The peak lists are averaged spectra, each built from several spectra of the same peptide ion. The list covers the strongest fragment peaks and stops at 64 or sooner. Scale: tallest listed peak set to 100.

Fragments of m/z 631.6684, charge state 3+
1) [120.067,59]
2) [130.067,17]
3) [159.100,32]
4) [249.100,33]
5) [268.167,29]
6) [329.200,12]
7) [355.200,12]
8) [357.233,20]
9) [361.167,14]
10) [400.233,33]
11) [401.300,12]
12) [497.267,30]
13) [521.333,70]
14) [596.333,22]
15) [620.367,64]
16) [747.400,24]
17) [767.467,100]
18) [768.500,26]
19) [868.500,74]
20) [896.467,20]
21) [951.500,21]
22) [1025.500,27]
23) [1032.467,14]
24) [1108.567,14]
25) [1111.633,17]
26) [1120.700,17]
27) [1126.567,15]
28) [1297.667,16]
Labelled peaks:
620.37 → y5
767.47 → y6 +F
868.50 → y7 +T
1297.67 → y10 +WNE
747.40 → y12 2+ +PV
400.23 → b4
497.27 → b5 +P
596.33 → b6 +V
896.47 → b8 +WN
1025.50 → b9 +E
1126.57 → b10 +T
268.17 → b3-H2O
1108.57 → b10-H2O
Rank 1: ATLNPVWNETFVFNLK
Confidence: 90%
Mods: none; Elemental formula: C90H133N21O24; Bonds covered: 7 of 15; Source protein: Protein kinase C gamma type (Prkcg, P63319); Species: Rattus norvegicus; Order not shown by the fragments: A1-N4, W7-N8, V12-K16

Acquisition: The specimen is from Rattus norvegicus. Fragmentation by CID.